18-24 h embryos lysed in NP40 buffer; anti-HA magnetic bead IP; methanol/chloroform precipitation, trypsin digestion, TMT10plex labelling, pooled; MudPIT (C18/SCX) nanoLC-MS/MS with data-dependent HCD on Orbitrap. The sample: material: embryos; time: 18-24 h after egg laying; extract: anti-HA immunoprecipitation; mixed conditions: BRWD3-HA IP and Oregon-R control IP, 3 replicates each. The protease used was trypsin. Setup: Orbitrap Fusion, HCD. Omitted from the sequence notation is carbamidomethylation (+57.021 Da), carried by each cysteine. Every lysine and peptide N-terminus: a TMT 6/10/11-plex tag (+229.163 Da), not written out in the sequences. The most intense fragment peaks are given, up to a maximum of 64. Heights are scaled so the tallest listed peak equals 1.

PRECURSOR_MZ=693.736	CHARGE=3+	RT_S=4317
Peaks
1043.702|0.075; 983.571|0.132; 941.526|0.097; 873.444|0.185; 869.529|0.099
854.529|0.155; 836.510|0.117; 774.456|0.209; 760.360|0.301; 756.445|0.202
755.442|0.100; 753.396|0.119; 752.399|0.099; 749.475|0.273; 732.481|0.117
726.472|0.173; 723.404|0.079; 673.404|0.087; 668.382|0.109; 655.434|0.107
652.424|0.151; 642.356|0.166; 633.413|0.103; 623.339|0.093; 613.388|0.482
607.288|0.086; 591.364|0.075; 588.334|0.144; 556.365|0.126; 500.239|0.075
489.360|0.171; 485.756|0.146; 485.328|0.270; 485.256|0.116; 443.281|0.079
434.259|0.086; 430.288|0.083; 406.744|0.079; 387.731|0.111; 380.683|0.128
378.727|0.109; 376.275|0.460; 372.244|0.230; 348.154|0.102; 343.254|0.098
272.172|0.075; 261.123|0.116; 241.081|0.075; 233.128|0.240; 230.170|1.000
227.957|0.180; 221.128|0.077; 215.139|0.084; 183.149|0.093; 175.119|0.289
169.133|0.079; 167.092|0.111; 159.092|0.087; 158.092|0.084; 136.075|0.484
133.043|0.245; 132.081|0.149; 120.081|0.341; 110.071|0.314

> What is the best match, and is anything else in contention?
AAIQIQEPYSPYLK
Certainty: 99%

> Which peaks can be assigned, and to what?
imm. Y at 136.08, whole tag at 230.17, int PYS at 348.15, b2 at 372.24, y1 at 376.28, b3 at 485.33, y2 at 489.36, b4 at 613.39, y3 at 652.42, b5 at 726.47, y4 at 749.48, y5 at 836.51, b6 at 854.53, b7 at 983.57

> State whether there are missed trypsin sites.
Missed sites: 0.